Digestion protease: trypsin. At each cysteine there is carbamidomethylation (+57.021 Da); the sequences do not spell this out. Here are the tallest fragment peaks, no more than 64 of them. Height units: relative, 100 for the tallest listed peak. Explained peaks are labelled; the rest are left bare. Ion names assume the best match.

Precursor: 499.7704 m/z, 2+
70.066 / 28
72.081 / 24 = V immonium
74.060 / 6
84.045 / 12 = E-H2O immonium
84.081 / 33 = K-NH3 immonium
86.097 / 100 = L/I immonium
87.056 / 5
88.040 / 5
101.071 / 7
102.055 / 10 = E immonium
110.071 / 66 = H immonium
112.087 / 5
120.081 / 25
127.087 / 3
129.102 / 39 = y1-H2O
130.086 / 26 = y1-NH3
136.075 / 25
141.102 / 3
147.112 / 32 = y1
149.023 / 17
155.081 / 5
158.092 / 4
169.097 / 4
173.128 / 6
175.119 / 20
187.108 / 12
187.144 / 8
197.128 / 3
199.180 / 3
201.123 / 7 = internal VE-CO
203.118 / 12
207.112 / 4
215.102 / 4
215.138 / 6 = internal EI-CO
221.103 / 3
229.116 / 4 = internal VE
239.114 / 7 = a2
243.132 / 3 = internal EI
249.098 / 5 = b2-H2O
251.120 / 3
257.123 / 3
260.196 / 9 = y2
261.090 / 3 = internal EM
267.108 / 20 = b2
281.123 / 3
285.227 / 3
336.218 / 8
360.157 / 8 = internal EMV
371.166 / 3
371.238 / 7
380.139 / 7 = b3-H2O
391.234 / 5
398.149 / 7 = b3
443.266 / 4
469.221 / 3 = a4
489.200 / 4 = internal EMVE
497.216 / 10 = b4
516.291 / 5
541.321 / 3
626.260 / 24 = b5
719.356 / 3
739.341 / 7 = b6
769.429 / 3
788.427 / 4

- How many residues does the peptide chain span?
  A total of 8 residues.

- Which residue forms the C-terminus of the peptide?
  Lysine (K)

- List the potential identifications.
  1) HEMVEIIK (99%)

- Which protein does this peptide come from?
  Putative neuronal calcium sensor (A0A3Q0KH73), residues 122 to 129.

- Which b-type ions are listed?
  b2, b3, b4, b5 and b6.

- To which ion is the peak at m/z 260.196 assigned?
  The peak at m/z 260.196 is y2: the last 2 residues (IK), charge 1+.